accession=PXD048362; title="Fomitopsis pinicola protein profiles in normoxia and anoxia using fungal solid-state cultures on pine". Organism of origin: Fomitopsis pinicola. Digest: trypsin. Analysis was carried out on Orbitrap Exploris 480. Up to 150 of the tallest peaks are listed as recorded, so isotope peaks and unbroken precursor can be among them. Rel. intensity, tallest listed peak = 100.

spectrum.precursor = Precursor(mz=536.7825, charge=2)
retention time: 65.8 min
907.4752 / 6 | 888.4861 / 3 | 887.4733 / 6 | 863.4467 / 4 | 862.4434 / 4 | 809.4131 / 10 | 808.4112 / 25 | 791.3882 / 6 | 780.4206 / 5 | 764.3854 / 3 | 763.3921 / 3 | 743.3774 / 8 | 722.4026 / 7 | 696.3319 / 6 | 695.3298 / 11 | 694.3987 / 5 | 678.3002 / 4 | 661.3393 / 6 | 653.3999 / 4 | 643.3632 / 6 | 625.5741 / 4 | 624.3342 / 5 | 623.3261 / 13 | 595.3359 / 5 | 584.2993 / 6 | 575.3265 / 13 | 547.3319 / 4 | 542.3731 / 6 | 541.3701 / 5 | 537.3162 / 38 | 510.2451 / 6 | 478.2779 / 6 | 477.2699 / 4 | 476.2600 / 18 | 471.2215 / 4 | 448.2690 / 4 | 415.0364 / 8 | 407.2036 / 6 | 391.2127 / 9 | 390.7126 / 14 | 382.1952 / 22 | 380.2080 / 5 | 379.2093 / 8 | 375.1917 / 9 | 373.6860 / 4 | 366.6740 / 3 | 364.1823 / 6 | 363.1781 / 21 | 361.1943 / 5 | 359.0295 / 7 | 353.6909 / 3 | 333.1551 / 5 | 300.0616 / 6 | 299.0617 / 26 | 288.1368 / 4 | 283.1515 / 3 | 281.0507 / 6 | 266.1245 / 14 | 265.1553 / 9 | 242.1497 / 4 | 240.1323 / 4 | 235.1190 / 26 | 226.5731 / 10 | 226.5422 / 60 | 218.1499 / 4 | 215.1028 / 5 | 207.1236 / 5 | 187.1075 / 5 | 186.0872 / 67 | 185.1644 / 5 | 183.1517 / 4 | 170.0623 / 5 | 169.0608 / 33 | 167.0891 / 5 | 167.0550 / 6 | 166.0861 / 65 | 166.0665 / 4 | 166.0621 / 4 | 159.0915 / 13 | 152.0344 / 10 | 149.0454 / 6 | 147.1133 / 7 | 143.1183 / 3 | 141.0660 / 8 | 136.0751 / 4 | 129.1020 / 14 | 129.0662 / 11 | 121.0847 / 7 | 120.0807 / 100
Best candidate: GQFPHQLVF
P(correct): 0.99
Molecular formula: C52H73N13O12
Precursor error: +0.3 ppm
Share of listed intensity explained: 46%
Source protein: 60S ribosomal protein L6 (FOMPIDRAFT_1022302, S8EKC1)
Fragment ions:
immonium F: 120.0807
immonium F iso1: 121.0847
y1: 166.0861
y1 iso1: 167.0891
b2-NH3: 169.0608
b2-NH3 iso1: 170.0623
b2: 186.0872
y2: 265.1553
b3: 333.1551
int. PHQ: 363.1781
int. PHQ iso1: 364.1823
int. HQL: 379.2093
int. PHQL: 476.2600
int. HQLV: 478.2779
int. QFPH: 510.2451
int. PHQLV: 575.3265
y5: 643.3632
b6-NH3: 678.3002
b6: 695.3298
b6 iso1: 696.3319
b7-NH3: 791.3882
b7: 808.4112
b7 iso1: 809.4131
y7: 887.4733
b8: 907.4752